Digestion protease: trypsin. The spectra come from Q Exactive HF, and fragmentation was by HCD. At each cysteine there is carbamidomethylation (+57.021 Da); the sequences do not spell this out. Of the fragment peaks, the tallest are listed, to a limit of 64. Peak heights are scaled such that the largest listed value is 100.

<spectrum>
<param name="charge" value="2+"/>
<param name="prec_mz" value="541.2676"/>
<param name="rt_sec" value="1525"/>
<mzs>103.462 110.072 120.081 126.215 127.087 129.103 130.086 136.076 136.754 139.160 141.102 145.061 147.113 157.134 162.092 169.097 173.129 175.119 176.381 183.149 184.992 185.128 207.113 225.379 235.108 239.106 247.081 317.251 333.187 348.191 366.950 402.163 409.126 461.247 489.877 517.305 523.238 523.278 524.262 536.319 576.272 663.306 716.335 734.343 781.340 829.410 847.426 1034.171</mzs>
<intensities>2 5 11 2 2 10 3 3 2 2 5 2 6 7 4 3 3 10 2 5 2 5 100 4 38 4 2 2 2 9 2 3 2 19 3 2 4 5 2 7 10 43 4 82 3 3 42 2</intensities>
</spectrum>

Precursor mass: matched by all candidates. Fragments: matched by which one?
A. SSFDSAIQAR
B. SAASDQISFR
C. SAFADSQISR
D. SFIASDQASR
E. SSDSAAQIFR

D, i.e. SFIASDQASR.

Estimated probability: 0.99
What each peak is:
175.119 y1
333.187 y3
461.247 y4
576.272 y5
663.306 y6
734.343 y7
847.426 y8
235.108 b2
348.191 b3
716.335 y7-H2O
829.410 y8-H2O
207.113 a2
157.134 int IA-CO
185.128 int IA
402.163 int ASDQ
120.081 imm F